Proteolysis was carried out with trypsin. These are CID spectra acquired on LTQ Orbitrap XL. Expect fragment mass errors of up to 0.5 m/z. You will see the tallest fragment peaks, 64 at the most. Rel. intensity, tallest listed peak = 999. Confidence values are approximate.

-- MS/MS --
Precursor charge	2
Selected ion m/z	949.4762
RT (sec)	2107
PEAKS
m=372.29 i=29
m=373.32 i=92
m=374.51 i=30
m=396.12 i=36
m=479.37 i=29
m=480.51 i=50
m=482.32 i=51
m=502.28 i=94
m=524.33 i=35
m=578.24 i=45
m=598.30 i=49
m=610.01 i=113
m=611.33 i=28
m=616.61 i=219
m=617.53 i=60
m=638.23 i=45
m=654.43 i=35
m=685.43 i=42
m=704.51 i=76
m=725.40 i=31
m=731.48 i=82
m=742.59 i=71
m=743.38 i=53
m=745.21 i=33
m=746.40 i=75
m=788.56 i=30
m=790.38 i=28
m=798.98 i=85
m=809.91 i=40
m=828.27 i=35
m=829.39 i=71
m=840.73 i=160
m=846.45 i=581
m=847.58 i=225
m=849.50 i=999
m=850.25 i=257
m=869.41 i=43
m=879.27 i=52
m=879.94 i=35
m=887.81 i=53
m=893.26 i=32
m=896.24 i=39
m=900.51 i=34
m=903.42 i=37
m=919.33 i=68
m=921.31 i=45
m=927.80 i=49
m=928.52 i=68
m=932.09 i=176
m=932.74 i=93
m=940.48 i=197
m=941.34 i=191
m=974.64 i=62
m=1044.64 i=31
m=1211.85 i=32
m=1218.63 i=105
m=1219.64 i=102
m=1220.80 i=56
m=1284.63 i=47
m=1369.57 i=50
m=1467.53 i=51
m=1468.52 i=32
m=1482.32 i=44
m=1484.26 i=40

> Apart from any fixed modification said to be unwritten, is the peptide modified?
Yes. The peptide carries the following: trioxidation on C6.

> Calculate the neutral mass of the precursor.
1896.938 Da, where the mass equals 2 times (m/z − 1.00728).

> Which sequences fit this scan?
{"TVTINC[Trioxidation]PFKTENAQKR": "probable"}

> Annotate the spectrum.
502.28 is y4+ | 598.30 is y5-H2O+ | 610.01 is y10++ | 685.43 is y11++ | 798.98 is y13++ | 829.39 is y7-NH3+ | 846.45 is y7+ | 847.58 is y7+ iso1 | 849.50 is y14++ | 940.48 is p-H2O++ | 974.64 is y8+ | 1218.63 is y10+ | 1219.64 is y10+ iso1 | 1369.57 is y11+

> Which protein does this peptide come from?
Polymeric immunoglobulin receptor (PIGR, P01833), residues 147 to 162.

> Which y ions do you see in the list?
y4, y7, y8, y10, y11, y13 and y14.

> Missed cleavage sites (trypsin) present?
No cut occurred after K9 and K15, so the count is 2.

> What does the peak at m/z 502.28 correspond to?
The peak at m/z 502.28 is assigned to y4+, which represents the last 4 residues (AQKR), charge 1+.